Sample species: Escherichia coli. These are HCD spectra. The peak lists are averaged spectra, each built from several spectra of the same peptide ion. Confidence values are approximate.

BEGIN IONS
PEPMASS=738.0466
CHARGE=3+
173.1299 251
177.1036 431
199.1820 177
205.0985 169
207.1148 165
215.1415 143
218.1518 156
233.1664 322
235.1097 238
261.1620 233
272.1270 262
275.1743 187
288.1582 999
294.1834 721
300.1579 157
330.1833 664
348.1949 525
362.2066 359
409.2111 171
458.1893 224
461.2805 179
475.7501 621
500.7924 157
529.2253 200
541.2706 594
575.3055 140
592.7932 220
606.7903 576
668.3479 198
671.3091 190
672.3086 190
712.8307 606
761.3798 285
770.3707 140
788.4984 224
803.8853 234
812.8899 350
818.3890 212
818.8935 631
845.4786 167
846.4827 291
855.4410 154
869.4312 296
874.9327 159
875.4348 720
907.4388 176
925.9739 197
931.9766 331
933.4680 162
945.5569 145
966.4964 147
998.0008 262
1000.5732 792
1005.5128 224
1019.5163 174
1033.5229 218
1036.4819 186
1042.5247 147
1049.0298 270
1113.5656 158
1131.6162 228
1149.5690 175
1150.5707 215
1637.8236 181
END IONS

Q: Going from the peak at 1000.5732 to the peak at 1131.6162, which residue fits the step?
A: Spacing 131.0430 -> methionine (M), residue mass 131.0405.

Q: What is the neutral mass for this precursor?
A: Computed: 2211.118 Da. Method: (m/z − 1.00728) × 3.

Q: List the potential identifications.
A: RRFDFVEMMPDLSLLSGAK
Confidence: very strong, 99%

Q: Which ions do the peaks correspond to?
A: y2 218.1518, y3 275.1743, b4^2 288.1582, y4 362.2066, b7^2 475.7501, y10^2 500.7924, b8^2 541.2706, b4 575.3055, b9^2 606.7903, b11^2 712.8307, y8 788.4984, b13-H2O^2 803.8853, b13^2 812.8899, b14^2 869.4312, b15^2 925.9739, b7-NH3 933.4680, b17^2 998.0008, y10 1000.5732, y18-H2O^2 1019.5163, b18^2 1033.5229, y11 1131.6162, y15 1637.8236

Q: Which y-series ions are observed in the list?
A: y2, y3, y4, y8, y10, y11 and y15.

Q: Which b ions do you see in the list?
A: b4, b7, b8, b9, b11, b13, b14, b15, b17 and b18.